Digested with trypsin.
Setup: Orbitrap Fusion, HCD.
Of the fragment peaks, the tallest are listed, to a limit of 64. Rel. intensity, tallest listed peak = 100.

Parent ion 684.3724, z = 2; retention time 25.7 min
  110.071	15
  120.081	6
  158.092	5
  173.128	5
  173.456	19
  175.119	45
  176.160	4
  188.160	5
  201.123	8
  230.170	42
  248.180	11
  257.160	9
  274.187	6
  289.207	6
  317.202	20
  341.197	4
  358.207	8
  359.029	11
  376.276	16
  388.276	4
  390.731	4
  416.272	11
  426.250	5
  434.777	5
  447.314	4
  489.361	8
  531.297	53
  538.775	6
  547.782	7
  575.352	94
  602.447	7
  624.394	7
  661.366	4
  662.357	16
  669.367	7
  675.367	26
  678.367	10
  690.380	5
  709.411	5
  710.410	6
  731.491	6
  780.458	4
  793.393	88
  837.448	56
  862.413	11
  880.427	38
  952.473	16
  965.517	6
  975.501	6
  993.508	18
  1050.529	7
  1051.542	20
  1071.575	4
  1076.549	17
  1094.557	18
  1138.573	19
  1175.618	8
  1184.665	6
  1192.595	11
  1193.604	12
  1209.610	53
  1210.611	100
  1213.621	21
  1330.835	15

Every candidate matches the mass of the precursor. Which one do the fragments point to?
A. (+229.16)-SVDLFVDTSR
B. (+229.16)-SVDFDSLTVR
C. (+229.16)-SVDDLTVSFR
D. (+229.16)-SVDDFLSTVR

Answer B: (+229.16)-SVDFDSLTVR. Count of matched b and y ions: 8 for A, 15 for B, 8 for C and 13 for D.

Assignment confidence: very high
Ions assigned: 575.352 (y5) | 793.393 (b5) | 837.448 (y7) | 531.297 (b3) | 175.119 (y1) | 230.170 (tag ion) | 880.427 (b6) | 675.367 (prec-H2O 2+) | 1051.542 (y9) | 317.202 (b1) | 1094.557 (b8) | 993.508 (b7) | 1076.549 (b8-H2O) | 952.473 (y8) | 416.272 (b2) | 862.413 (b6-H2O) | 678.367 (b4) | 257.160 (y2-NH3) | 358.207 (y3-NH3) | 201.123 (int. SL) | 1175.618 (b9-H2O) | 975.501 (b7-H2O) | 274.187 (y2) | 289.207 (a1) | 965.517 (a7) | 120.081 (imm. F) | 158.092 (y1-NH3) | 690.380 (y6) | 173.128 (int. SL-CO) | 388.276 (a2)